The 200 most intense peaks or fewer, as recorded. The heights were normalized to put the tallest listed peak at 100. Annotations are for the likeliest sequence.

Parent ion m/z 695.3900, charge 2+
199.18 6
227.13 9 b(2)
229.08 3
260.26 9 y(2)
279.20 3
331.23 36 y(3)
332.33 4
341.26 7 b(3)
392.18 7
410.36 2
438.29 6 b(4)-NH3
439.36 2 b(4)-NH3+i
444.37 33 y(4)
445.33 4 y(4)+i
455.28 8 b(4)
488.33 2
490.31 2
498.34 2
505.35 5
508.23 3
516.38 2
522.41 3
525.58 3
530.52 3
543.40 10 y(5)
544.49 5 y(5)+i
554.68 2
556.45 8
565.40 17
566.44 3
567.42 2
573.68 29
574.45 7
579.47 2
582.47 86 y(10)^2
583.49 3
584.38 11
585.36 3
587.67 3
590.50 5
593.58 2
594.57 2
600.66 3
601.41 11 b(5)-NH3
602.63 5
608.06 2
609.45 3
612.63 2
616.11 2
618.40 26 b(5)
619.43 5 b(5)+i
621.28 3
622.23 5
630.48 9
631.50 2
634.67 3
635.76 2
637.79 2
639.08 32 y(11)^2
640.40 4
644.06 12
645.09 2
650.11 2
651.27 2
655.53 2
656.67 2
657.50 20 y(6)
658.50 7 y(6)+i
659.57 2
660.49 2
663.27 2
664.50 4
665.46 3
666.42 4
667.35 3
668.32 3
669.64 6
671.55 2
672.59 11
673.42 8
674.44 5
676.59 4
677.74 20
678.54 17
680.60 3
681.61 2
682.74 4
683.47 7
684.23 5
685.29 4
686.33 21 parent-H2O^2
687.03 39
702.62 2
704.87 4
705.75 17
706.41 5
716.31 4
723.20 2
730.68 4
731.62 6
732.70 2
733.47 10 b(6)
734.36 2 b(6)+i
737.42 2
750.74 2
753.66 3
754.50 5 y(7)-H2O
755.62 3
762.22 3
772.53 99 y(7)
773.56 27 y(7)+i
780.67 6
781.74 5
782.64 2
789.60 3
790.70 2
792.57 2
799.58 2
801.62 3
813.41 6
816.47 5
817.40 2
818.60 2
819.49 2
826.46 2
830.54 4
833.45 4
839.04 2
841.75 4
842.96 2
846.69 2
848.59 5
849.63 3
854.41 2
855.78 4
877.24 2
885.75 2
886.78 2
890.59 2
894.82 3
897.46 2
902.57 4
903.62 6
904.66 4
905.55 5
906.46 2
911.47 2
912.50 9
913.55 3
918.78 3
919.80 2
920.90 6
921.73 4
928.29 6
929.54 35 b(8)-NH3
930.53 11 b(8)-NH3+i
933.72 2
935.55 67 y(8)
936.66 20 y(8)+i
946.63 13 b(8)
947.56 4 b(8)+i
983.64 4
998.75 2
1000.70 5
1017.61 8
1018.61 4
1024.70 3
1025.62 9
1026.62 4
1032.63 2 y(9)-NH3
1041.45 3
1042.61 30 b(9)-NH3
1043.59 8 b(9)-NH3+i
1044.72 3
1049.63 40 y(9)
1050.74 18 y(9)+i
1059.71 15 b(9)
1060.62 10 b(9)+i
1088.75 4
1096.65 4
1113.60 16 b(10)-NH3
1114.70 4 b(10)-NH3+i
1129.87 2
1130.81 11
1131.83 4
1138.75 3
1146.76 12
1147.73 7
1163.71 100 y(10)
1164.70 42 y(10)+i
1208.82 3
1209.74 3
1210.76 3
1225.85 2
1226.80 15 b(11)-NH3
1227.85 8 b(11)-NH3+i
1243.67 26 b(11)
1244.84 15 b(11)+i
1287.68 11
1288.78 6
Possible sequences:
  LLNNYDNVIALK - 99%
Monoisotopic mass: 1388.7664 Da
Precursor mass error: -0.7 ppm
Share of listed intensity explained: 58%
Backbone bonds with an ion: 11 of 11
Source protein: Pyridoxal phosphate-dependent transferase (CD630_25020, Q182I8)
Position in protein: 210-221
Organism: Clostridioides difficile
Residues the ladder does not order: none

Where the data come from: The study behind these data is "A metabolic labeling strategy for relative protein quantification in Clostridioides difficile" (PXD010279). Origin (species): Clostridioides difficile 630. Cytosolic protein from sonicated cells, 14N sample mixed 1:1 with 15N heavy standard, SDS-PAGE with 10 gel slices, in-gel trypsin digestion, iRT peptides; nanoLC C18 80 min gradient, LTQ Orbitrap Velos Pro, top-20 DDA. The protease used was trypsin. MS/MS on LTQ Orbitrap Velos, fragmentation by CID. Fragment m/z values are accurate only to about 0.5.